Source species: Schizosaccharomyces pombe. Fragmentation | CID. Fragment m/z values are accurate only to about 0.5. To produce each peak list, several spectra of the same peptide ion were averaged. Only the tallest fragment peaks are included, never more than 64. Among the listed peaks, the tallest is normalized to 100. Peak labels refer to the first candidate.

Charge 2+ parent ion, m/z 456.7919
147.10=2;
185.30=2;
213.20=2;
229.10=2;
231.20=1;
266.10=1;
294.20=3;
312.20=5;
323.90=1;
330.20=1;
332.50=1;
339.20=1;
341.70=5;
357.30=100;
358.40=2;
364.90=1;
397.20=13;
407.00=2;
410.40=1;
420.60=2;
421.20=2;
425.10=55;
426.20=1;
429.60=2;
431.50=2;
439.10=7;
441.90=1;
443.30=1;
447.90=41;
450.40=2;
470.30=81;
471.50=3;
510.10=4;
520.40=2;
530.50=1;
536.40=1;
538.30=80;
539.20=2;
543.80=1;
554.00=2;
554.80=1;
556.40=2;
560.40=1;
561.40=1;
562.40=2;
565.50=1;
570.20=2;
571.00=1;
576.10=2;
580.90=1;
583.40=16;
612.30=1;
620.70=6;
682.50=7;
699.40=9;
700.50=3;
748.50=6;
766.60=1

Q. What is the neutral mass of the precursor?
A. First m/z − 1.00728, then × 2: 911.569 Da.

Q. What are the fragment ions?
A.
147.10 y1 +K
357.30 y3 +PI
470.30 y4 +L
583.40 y5 +L
682.50 y6 +V
341.70 y6 2+
556.40 b5
312.20 b3-H2O
538.30 b5-H2O
748.50 b7-H2O
447.90 prec-H2O 2+
358.40 y3 iso1
539.20 b5-H2O iso1

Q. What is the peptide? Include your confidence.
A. ETVLLPIK
How sure: 0.99

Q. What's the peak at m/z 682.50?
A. The signal at m/z 682.50 corresponds to y6, namely the last 6 residues (VLLPIK), charge 1+.

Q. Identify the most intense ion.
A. What appears at m/z 357.30 is y3, namely the last 3 residues (PIK), charge 1+.

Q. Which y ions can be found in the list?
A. y1, y3, y4, y5 and y6.